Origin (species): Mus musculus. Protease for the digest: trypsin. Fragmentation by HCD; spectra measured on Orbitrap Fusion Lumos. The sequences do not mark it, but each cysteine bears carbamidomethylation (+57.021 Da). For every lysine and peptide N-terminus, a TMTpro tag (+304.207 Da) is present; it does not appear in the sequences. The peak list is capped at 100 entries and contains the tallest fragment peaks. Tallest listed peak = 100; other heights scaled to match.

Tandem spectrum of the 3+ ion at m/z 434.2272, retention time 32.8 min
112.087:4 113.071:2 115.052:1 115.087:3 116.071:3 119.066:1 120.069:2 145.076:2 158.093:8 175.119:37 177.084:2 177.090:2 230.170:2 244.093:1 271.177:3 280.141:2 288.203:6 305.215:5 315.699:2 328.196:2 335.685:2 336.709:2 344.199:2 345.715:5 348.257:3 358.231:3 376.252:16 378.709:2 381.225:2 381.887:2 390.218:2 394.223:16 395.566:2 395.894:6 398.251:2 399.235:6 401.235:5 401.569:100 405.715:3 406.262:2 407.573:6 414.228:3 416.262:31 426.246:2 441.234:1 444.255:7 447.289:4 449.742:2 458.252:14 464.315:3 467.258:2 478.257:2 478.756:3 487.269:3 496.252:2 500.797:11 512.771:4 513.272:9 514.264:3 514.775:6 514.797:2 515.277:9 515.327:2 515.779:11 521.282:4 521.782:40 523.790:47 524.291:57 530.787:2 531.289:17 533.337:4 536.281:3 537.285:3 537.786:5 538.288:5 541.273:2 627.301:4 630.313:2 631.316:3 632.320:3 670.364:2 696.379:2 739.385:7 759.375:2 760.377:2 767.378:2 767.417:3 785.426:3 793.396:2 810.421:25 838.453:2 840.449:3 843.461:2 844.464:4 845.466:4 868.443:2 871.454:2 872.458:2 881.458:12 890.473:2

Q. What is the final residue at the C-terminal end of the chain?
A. It is arginine (R).

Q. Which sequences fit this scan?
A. AAS(+79.97)RDQLR 0.99

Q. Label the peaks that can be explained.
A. y1 at 175.119, y2 at 288.203, y3 at 416.262, y4 at 531.289, y5 2+ at 344.199, b1 at 376.252, b2 at 447.289, y1-NH3 at 158.093, y2-NH3 at 271.177, y3-H2O at 398.251, y3-NH3 at 399.235, y4-NH3 at 514.264, y5-NH3 at 670.364, y5-NH3 2+ at 335.685, y6-H3PO4 2+ at 378.709, y7-H3PO4 2+ at 414.228, b4-H3PO4 2+ at 336.709, b5-H3PO4 2+ at 394.223, b6-H3PO4 2+ at 458.252, b7-H3PO4 2+ at 514.797, a1 at 348.257, prec-H3PO4 3+ at 401.569, internal DQ at 244.093, immonium R-NH3 at 112.087, cleaved tag at 305.215